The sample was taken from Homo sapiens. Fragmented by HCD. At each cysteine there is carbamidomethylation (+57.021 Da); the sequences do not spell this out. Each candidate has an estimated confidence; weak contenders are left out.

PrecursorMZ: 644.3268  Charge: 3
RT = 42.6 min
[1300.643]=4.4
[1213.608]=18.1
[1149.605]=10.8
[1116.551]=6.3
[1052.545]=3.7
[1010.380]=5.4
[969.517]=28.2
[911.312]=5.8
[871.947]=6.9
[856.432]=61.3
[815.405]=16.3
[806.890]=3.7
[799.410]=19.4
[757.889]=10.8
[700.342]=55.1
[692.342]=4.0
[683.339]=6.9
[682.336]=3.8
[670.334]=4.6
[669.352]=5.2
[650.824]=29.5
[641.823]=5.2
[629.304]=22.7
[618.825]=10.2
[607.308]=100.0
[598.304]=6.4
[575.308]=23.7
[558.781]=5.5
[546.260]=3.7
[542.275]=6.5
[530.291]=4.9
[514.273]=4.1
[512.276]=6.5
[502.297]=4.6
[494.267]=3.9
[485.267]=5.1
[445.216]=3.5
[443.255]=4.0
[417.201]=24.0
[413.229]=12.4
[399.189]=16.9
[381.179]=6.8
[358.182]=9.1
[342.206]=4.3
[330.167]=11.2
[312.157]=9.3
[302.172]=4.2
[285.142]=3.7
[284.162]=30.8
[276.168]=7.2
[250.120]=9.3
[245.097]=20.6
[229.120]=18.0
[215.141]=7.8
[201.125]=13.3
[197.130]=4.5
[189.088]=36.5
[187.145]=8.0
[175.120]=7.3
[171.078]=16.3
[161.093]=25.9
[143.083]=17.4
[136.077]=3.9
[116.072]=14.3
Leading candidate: STLDLTSPM[Oxidation]LGVASEHTR, secure, 99%
Molecular formula: C80H135N23O30S; Theoretical neutral mass: 1929.9466 Da; Error: +6.2 ppm; Source protein: Pleckstrin homology domain-containing family G member 6 (PLEKHG6, Q3KR16); Protein positions: 391-408; Organism: Homo sapiens; Neutral mass: 1929.959 Da; Order taken from the database: S1-T2
Matched peaks:
161.093,a2
171.078,b2-H2O
175.120,y1
187.145,internal TL-CO
189.088,b2
197.130,internal TL-H2O
201.125,internal LD-CO
215.141,internal TL
229.120,internal LD
245.097,internal PM[Oxidation]
276.168,y2
284.162,b3-H2O
302.172,b3
312.157,internal TLD-H2O
330.167,internal TLD
342.206,internal LDL
358.182,internal PM[Oxidation]L
399.189,b4-H2O
413.229,y3
417.201,b4
443.255,internal TLDL
445.216,internal SPM[Oxidation]L
485.267,y9++
512.276,b5-H2O
514.273,internal PM[Oxidation]LGV
530.291,b5
542.275,y4
558.781,y10++
575.308,y11-CH4SO++
598.304,y11-H2O++
607.308,y11++
618.825,y12-CH4SO++
629.304,y5
641.823,y12-H2O++
650.824,y12++
682.336,y6-H2O
692.342,y13-H2O++
700.342,y6
757.889,y14++
799.410,y7
806.890,y15-NH3++
856.432,y8
871.947,y16++
969.517,y9
1116.551,y10
1149.605,y11-CH4SO
1213.608,y11
1300.643,y12